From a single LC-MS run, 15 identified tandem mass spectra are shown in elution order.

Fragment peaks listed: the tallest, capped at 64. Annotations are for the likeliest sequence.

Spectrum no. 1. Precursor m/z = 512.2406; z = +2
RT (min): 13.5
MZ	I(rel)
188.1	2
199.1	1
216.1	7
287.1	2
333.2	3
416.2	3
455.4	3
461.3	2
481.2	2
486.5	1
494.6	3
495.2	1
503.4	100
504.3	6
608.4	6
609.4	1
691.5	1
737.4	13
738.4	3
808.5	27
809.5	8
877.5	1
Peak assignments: y3+ +GEK 333.2, y5+ +FQ 608.4, y6+ +E 737.4, y7+ +A 808.5, y8++ +T 455.4, b2+ +NT 216.1, b4+ +AE 416.2, b8+ 877.5, b2-NH3+ 199.1, a2+ 188.1, parent-H2O++ 503.4, y5+ isotope 609.4, y6+ isotope 738.4, y7+ isotope 809.5
Sequences that fit:
#1 NTAEFQGEK (confidence 99%)

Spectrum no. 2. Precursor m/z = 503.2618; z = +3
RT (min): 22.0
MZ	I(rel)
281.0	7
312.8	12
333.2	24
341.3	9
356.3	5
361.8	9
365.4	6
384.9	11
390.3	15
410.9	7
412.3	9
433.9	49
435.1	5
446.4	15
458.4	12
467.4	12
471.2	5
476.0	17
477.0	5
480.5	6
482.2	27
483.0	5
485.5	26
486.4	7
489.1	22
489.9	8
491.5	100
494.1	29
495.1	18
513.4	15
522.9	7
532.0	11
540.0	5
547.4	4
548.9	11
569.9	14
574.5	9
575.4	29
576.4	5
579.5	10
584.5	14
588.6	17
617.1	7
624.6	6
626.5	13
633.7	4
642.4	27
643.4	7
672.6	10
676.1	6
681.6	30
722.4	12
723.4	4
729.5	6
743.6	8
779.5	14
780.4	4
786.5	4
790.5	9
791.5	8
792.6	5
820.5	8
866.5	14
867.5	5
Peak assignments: y3+ +GEK 333.2, y4+ +L 446.4, y5+ +E 575.4, y6+ +M[Oxidation] 722.4, y6++ 361.8, y7+ +G 779.5, y7++ 390.3, y8+ +S 866.5, y8++ 433.9, y10++ +TE 548.9, y11++ +A 584.5, b3+ +KLV 341.3, b4+ +A 412.3, b5+ +T 513.4, b6+ +E 642.4, b7+ +S 729.5, b7++ 365.4, b8+ +G 786.5, b9++ +M[Oxidation] 467.4, b10++ +E 532.0, b11++ +L 588.6, b12++ +G 617.1, b13++ +E 681.6, b8-H2O++ 384.9, b9-H2O++ 458.4, b11-H2O++ 579.5, a5+ 485.5, y5+ isotope 576.4, b6+ isotope 643.4, y6+ isotope 723.4, y7+ isotope 780.4, y8+ isotope 867.5
Sequences that fit:
#1 KLVATESGM[Oxidation]ELGEK (confidence 99%)

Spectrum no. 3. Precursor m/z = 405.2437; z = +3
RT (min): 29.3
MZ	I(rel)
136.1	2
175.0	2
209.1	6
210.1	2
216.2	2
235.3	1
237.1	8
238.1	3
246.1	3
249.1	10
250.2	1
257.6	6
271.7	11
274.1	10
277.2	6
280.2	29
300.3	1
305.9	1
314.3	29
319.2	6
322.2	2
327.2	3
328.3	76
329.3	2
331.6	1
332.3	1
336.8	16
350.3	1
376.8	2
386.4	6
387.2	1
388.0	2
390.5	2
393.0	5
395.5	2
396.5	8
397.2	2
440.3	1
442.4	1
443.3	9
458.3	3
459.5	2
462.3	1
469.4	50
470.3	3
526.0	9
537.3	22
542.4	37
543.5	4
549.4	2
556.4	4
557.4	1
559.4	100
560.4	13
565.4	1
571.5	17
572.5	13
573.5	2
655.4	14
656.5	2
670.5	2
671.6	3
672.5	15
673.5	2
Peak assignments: y2+ +VK 246.1, y5+ +PDT 559.4, y5++ 280.2, y6+ +L 672.5, y6++ 336.8, y7++ +V 386.4, b5+ 443.3, b6+ +V 542.4, b6++ 271.7, b7+ +L 655.4, b7++ 328.3, b6+ isotope 543.5, y5+ isotope 560.4, b7+ isotope 656.5, y6+ isotope 673.5
Sequences that fit:
#1 SKGGIVLPDTVK (confidence 99%)

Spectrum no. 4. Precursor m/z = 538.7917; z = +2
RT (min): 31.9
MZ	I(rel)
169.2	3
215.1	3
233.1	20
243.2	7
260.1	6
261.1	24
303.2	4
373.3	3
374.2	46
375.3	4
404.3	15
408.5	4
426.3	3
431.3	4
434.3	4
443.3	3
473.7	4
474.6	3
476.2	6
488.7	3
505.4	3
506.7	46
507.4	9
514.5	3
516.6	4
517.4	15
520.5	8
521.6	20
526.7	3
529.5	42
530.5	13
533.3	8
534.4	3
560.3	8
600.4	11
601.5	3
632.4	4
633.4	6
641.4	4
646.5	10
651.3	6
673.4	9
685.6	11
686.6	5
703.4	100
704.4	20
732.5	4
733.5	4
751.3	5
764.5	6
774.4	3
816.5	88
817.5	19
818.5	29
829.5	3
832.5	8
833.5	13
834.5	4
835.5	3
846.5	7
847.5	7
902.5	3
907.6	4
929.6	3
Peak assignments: y2+ +QR 303.2, y3+ +T 404.3, y4+ +I 517.4, y5+ +E 646.5, y6+ +G 703.4, y7+ +I 816.5, y8+ +I 929.6, b2+ +M[Oxidation]I 261.1, b3+ +I 374.2, b4+ +G 431.3, b5+ +E 560.3, b6+ +I 673.4, b7+ +T 774.4, b8+ +Q 902.5, b2-H2O+ 243.2, a2+ 233.1, parent-H2O++ 529.5, b3+ isotope 375.3, y6+ isotope 704.4, y7+ isotope 817.5
Sequences that fit:
#1 M[Oxidation]IIGEITQR (confidence 99%)

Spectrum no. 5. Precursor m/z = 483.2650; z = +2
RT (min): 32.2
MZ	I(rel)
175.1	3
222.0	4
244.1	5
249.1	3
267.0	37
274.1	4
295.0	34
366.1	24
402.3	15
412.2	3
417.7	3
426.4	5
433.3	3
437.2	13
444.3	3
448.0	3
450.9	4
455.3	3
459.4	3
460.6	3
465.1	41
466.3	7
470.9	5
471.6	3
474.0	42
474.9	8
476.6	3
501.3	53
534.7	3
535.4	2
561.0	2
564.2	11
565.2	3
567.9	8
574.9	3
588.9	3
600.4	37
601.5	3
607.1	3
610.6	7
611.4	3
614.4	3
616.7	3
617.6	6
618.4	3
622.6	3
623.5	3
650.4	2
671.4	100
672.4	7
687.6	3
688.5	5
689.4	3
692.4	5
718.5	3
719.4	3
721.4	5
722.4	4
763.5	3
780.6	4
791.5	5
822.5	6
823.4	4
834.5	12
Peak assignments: y1+ +R 175.1, y2+ +V 274.1, y3+ +Q 402.3, y4+ +V 501.3, y5+ +V 600.4, y6+ +A 671.4, y7+ +Y 834.5, b2+ +MY 295.0, b3+ +A 366.1, b4+ +V 465.1, b5+ +V 564.2, b6+ +Q 692.4, b7+ +V 791.5, a2+ 267.0, a4+ 437.2, parent-H2O++ 474.0, b4+ isotope 466.3, b5+ isotope 565.2, y5+ isotope 601.5, y6+ isotope 672.4
Sequences that fit:
#1 MYAVVQVR (confidence 99%)

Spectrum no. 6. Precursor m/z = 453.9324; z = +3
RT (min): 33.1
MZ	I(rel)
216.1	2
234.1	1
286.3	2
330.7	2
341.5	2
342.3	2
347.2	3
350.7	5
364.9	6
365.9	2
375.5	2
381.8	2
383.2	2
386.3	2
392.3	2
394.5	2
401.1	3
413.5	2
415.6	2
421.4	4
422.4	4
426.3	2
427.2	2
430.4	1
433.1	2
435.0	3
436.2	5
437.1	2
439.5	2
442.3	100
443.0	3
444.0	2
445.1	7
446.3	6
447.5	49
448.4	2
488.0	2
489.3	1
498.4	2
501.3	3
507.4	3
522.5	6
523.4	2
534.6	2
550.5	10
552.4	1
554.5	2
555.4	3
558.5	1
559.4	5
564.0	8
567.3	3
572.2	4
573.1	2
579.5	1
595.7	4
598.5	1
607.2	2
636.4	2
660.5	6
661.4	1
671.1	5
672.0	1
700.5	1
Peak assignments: y3+ +ISK 347.2, y5+ +LV 559.4, y6+ +T 660.5, b4+ 386.3, b5+ +D 501.3, b7++ +AQ 350.7, b10++ +TLV 507.4, y6+ isotope 661.4
Sequences that fit:
#1 SKGLDAQTLVISK (confidence 99%)

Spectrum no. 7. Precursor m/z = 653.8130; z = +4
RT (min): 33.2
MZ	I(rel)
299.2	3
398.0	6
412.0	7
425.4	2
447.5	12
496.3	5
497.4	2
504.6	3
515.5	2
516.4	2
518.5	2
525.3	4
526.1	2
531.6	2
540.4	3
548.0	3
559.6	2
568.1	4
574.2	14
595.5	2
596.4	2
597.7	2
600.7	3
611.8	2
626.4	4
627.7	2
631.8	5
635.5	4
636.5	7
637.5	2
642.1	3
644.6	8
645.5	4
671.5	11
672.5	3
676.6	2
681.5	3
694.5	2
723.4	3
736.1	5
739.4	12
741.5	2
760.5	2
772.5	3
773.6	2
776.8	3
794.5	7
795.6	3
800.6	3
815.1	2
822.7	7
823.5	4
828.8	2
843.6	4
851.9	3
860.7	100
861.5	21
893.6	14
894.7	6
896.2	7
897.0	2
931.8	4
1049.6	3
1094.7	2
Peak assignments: y5+ 574.2, y6+ +P 671.5, y7+ +E 800.6, y9+ +M[Oxidation]M[Oxidation] 1094.7, y15++ 860.7, b3+ +VAQ 299.2, b9+ 893.6, b9++ 447.5, y6+ isotope 672.5, b9+ isotope 894.7
Sequences that fit:
#1 VAQVPQQAAPAAEEQM[Oxidation]M[Oxidation]EPAENLK (confidence 99%)

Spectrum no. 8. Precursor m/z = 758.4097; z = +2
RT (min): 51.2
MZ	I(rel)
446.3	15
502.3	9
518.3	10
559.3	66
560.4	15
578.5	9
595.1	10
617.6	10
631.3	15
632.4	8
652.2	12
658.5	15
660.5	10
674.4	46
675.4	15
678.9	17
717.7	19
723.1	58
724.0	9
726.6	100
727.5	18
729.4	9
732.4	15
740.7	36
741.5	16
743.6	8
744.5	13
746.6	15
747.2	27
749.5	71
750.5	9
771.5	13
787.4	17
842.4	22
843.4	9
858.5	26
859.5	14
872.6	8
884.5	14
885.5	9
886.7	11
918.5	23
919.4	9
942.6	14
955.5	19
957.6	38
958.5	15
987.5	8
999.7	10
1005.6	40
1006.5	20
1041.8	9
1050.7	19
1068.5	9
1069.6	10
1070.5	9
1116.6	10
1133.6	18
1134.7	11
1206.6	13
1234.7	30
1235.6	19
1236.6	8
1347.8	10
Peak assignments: y4+ 446.3, y5+ +L 559.3, y6+ +D 674.4, y7+ +I 787.4, y8+ +A 858.5, y9+ +M[Oxidation] 1005.6, y10+ +Q 1133.6, y11+ +T 1234.7, y12+ +L 1347.8, y13++ +P 723.1, b7+ 729.4, b8+ +I 842.4, b9+ +D 957.6, y9-H2O+ 987.5, parent-H2O++ 749.5, y5+ isotope 560.4, y6+ isotope 675.4, b8+ isotope 843.4, y8+ isotope 859.5, b9+ isotope 958.5, y9+ isotope 1006.5, y10+ isotope 1134.7, y11+ isotope 1235.6
Sequences that fit:
#1 APLTQM[Oxidation]AIDLGLEK (confidence 99%)

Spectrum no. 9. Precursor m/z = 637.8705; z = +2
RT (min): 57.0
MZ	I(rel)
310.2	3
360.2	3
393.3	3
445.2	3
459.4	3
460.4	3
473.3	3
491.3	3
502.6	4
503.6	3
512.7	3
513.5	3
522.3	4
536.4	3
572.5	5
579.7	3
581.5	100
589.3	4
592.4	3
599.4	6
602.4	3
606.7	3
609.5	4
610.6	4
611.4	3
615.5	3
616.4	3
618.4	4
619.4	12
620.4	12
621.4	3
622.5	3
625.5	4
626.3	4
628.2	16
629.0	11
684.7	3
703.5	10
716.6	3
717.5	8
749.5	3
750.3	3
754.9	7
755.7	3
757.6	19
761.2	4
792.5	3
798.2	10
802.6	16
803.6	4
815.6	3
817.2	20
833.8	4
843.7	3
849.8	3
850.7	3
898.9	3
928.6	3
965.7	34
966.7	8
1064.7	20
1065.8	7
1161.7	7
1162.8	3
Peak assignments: y4+ 460.4, y6+ +NE 703.5, y7+ +V 802.6, y8+ +Y 965.7, y9+ +V 1064.7, y10+ +P 1161.7, y10++ 581.5, b3+ +IPV 310.2, b4+ +Y 473.3, b7+ +VNE 815.6, b8+ +L 928.6, y7+ isotope 803.6, y8+ isotope 966.7, y9+ isotope 1065.8, y10+ isotope 1162.8
Sequences that fit:
#1 IPVYVNELLSK (confidence 99%)

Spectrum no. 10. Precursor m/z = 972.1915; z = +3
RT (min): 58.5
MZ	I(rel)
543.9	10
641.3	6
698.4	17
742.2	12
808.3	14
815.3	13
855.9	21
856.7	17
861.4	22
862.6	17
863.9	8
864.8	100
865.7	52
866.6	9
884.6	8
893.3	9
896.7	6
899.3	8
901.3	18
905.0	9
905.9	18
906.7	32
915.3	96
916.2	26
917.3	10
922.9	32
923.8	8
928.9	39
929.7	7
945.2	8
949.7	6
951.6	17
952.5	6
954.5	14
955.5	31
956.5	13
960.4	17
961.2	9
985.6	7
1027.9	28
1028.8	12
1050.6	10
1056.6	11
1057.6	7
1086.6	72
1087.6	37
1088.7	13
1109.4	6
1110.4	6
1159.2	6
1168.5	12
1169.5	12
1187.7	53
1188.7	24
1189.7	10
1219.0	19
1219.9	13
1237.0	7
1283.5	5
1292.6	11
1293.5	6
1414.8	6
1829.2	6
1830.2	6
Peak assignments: y8+ 861.4, y10+ +PK 1086.6, y10++ 543.9, y11+ +T 1187.7, y13+ +NI 1414.8, y21++ 1109.4, b6+ 698.4, b9+ +PGV 951.6, b10+ +V 1050.6, b12+ +SV 1237.0, b15++ +TYN 808.3, b16++ +I 864.8, b17+ +T 1829.2, b17++ 915.3, b19++ +PK 1027.9, b22++ +PPS 1168.5, b23++ +T 1219.0, b24++ +M[Oxidation] 1292.6, b25+++ +E 905.0, b26+++ +A 928.9, b14-H2O++ 742.2, b18-H2O++ 954.5, b9+ isotope 952.5, y10+ isotope 1087.6, y11+ isotope 1188.7, b17+ isotope 1830.2
Sequences that fit:
#1 RIVTEVPGVVSVTYNITPKPPSTM[Oxidation]EAI (confidence 90%)

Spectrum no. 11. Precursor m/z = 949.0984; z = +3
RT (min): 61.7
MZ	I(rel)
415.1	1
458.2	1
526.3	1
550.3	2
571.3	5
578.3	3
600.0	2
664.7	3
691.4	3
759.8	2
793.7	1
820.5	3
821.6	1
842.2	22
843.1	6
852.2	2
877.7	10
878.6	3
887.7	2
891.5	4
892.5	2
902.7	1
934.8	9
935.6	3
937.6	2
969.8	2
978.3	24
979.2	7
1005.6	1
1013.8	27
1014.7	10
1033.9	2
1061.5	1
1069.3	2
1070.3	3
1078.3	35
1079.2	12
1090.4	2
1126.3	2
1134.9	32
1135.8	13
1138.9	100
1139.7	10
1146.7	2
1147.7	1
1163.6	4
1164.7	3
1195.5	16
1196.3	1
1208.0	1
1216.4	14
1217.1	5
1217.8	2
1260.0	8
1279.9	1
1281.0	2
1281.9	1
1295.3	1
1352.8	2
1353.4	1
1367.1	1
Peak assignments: y13++ 842.2, y14++ +A 877.7, y15++ +N 934.8, y16++ +S 978.3, y17++ +A 1013.8, y18++ +E 1078.3, y19++ +L 1134.9, y20++ +Y 1216.4, b5+ 578.3, b7+ +LE 820.5, b8+ +A 891.5, b11+ +SNA 1163.6, b14++ +PEE 759.8, b7+ isotope 821.6, b8+ isotope 892.5, b11+ isotope 1164.7
Sequences that fit:
#1 LGDEYLEASNAPEEERDFAEYELR (confidence 99%)

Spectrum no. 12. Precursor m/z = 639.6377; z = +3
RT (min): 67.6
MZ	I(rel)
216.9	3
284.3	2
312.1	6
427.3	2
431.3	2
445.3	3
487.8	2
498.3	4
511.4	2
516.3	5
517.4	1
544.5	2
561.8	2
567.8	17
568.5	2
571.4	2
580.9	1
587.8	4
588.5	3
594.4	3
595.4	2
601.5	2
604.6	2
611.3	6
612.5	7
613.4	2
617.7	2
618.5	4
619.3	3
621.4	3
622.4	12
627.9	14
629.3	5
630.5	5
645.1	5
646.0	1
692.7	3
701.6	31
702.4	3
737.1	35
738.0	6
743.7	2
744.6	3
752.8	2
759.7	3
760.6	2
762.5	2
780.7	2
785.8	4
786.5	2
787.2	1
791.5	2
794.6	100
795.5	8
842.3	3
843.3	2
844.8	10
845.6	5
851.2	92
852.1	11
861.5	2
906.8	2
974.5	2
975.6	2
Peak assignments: y8+ 974.5, y8++ 487.8, y9++ +I 544.5, y10++ +S 587.8, y12++ +LN 701.6, y13++ +A 737.1, y14++ +D 794.6, y15++ +L 851.2, y15+++ 567.8, b4+ 445.3, b5+ +A 516.3, b6+ +L 629.3, b4-H2O+ 427.3, b6-H2O+ 611.3, b12-H2O++ 627.9, b5+ isotope 517.4
Sequences that fit:
#1 DTLDALNSILTDM[Oxidation]HEGR (confidence 99%)

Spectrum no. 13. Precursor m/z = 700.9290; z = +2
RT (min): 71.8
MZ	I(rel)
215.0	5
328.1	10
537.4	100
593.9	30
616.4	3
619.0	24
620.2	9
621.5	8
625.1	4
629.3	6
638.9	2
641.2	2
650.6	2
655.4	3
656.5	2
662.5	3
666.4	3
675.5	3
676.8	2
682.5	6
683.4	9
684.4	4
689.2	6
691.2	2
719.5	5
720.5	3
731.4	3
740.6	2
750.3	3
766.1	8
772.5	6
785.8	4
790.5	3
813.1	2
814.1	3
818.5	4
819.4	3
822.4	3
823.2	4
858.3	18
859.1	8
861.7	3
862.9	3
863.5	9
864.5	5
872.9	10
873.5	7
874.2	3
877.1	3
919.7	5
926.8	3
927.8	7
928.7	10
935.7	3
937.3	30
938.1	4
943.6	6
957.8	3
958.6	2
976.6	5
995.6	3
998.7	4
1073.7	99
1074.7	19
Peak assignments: y6+ 616.4, y8+ +GV 772.5, y10+ +GF 976.6, y11+ +P 1073.7, y11++ 537.4, y12++ +I 593.9, b2+ +TL 215.0, b3+ +I 328.1, b6+ +PGF 629.3, y11+ isotope 1074.7
Sequences that fit:
#1 TLIPGFGVTAALLK (confidence 99%)

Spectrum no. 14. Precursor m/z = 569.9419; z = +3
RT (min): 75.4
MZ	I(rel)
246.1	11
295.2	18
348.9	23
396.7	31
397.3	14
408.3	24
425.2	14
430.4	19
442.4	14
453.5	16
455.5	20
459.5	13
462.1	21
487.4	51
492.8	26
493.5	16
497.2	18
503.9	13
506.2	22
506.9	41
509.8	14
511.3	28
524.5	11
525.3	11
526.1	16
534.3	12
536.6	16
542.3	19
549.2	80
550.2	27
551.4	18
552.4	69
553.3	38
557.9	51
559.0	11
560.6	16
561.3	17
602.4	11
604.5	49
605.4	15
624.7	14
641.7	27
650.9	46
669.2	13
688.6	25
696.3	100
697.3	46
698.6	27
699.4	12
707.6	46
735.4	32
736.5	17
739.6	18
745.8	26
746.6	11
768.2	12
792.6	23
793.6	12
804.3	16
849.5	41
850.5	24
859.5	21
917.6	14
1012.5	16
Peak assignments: y4+ 462.1, y5+ +S 549.2, y6+ +F 696.3, y6++ 348.9, y7+ +Y 859.5, y7++ 430.4, y8++ +N 487.4, y10++ +VM 602.4, y11++ +P 650.9, y12++ +L 707.6, b2+ +FF 295.2, b3+ +L 408.3, b5+ +PV 604.5, b6+ +M 735.4, b7+ +N 849.5, b7++ 425.2, b8+ +Y 1012.5, b8++ 506.9, y5+ isotope 550.2, b5+ isotope 605.4, y6+ isotope 697.3, b6+ isotope 736.5, b7+ isotope 850.5
Sequences that fit:
#1 FFLPVMNYFSDAEK (confidence 99%)

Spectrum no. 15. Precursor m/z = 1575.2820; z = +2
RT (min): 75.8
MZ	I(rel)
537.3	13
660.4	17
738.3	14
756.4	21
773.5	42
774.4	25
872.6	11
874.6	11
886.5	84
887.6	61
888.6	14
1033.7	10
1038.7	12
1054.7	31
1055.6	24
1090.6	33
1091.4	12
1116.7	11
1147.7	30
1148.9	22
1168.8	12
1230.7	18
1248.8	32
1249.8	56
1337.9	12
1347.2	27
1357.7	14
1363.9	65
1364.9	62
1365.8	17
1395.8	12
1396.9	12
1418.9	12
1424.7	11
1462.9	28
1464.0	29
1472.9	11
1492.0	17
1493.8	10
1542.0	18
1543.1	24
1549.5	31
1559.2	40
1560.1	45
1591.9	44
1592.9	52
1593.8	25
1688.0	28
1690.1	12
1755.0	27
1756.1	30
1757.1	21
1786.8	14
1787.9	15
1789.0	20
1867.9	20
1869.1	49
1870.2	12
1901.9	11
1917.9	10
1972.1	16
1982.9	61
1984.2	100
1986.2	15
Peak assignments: y8+ 886.5, y9+ +F 1033.7, y10+ +G 1090.6, y11+ +G 1147.7, y12+ +T 1248.8, y13+ +D 1363.9, y14+ +V 1462.9, y15+ +E 1591.9, y16+ +Y 1755.0, y18+ +DL 1982.9, b6+ 660.4, b7+ +I 773.5, b10+ +PLA 1054.7, b13+ +LDL 1395.8, b15+ +YE 1688.0, b17+ +VD 1901.9, y12-H2O+ 1230.7, b7-NH3+ 756.4, b14-NH3+ 1542.0, b7+ isotope 774.4, y8+ isotope 887.6, b10+ isotope 1055.6, y11+ isotope 1148.9, y13+ isotope 1364.9, b13+ isotope 1396.9, y14+ isotope 1464.0, y15+ isotope 1592.9, y16+ isotope 1756.1
Sequences that fit:
#1 TDIESNIPLALDLYEVDTGGFPASLDDLR (confidence 99%)

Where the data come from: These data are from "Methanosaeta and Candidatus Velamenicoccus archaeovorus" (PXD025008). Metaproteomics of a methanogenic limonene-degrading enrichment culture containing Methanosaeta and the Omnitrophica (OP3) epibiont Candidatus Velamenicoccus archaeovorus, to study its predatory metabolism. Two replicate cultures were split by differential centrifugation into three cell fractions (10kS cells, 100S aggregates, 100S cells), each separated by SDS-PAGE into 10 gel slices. Protease: trypsin. Fragmentation was carried out by CID, with LTQ Orbitrap Velos as the instrument. Fragment masses are of low resolution, good to about 0.5 m/z.